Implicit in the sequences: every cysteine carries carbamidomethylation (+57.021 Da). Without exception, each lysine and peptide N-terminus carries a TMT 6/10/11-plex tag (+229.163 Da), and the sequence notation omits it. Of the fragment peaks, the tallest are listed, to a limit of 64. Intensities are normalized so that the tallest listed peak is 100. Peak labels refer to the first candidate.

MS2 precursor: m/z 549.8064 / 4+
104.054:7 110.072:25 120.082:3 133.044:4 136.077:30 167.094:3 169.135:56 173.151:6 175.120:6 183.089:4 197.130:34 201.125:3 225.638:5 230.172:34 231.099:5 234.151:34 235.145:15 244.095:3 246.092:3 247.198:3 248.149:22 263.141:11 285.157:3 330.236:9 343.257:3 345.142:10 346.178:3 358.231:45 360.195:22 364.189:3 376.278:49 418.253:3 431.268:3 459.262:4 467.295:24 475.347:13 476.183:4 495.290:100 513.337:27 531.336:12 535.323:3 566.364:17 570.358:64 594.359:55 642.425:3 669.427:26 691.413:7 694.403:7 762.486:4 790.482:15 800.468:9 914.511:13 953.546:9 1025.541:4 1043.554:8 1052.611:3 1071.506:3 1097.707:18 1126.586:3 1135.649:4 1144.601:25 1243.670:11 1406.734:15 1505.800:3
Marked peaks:
* 104.054 = Imm-M
* 110.072 = Imm-H
* 136.077 = Imm-Y
* 169.135 = VP-28 internal
* 197.130 = VP internal
* 201.125 = VT internal
* 230.172 = intact tag
* 231.099 = TE internal
* 235.145 = VY-28 internal
* 244.095 = EN internal
* 246.092 = NM internal
* 248.149 = b2^2
* 263.141 = VY internal
* 330.236 = a1
* 345.142 = TEN internal
* 346.178 = YVT-18 internal
* 358.231 = b1
* 360.195 = PVY internal
* 364.189 = YVT internal
* 376.278 = y1
* 459.262 = VPVY internal
* 467.295 = a2
* 476.183 = TENM internal
* 495.290 = b2
* 513.337 = y2
* 566.364 = a3
* 570.358 = y3
* 594.359 = b3
* 669.427 = y4
* 691.413 = b4
* 762.486 = a5
* 790.482 = b5
* 800.468 = y5
* 914.511 = y6
* 953.546 = b6
* 1025.541 = y7-18
* 1043.554 = y7
* 1052.611 = b7
* 1126.586 = y8-18
* 1135.649 = b8-18
* 1144.601 = y8
* 1243.670 = y9
* 1406.734 = y10
* 1505.800 = y11
Proposed peptides:
1) QHVPVYVTENMVGHK, confident, 99%
Formula: C93[13C]8H160N24[15N]2O26S
Error: +1.7 ppm
Explained intensity: 86%
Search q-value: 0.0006
Protein: Small ribosomal subunit protein uS19 (rpsS, Q0K623)
Taxon: Cupriavidus necator

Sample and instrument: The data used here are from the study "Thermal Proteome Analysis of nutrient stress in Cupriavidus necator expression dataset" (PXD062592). Sample origin: Cupriavidus necator H16. The sample: strain: H16; material: cells. The protein sample was treated with trypsin for digestion. MS instrument: Q Exactive. Where isotope peaks gave a fragment's charge, it was converted to its singly charged m/z.